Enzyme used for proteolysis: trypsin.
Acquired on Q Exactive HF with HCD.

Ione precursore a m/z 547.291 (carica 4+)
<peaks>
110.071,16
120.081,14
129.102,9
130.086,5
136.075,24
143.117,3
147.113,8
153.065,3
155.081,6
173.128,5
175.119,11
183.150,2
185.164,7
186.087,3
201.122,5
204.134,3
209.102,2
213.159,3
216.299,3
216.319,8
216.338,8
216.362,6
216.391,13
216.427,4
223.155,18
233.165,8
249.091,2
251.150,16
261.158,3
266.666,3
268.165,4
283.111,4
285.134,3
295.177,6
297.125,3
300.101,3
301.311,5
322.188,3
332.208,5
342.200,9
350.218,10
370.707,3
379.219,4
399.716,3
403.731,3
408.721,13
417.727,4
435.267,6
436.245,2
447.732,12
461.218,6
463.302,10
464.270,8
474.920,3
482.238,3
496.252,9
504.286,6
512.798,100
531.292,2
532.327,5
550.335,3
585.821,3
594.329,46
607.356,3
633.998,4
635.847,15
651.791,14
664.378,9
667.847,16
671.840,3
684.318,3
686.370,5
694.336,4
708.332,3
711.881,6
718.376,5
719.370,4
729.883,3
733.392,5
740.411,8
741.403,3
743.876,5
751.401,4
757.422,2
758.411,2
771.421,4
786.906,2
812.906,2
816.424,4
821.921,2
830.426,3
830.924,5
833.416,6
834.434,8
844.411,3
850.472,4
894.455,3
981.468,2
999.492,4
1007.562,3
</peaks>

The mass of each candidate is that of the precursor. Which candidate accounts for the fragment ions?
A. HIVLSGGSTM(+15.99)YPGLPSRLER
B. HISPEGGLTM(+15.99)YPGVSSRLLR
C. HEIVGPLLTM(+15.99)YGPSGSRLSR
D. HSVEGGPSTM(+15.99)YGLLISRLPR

A = HIVLSGGSTM(+15.99)YPGLPSRLER. b and y ions matched to peaks: 16 for A, 2 for B, 1 for C and 1 for D.

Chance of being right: 0.99
Fragment annotation: 512.798 (y9++), 594.329 (y10++), 136.075 (immonium Y), 223.155 (a2), 110.071 (immonium H), 251.150 (b2), 667.847 (y11++), 635.847 (y11-CH4SO++), 175.119 (y1), 463.302 (b4), 350.218 (b3), 664.378 (b7), 342.200 (y9+++), 464.270 (y8++), 740.411 (y6-NH3), 185.164 (int(IV-CO)), 155.081 (int(PG)), 504.286 (y9-NH3++), 295.177 (b6-H2O++), 173.128 (int(LS-CO)), 532.327 (b5-H2O), 201.122 (int(LS)), 733.392 (b8-H2O), 718.376 (y12++), 332.208 (b3-H2O), 686.370 (y12-CH4SO++), 379.219 (y6++), 417.727 (b9-H2O++), 268.165 (int(PGL)), 751.401 (b8), 999.492 (b10), 550.335 (b5), 266.666 (b5-H2O++), 213.159 (int(IV)), 585.821 (y10-NH3++), 1007.562 (y9-NH3), 370.707 (y6-NH3++), 607.356 (b6), 249.091 (int(TM(+15.99))), 531.292 (parent-CH4SO++++)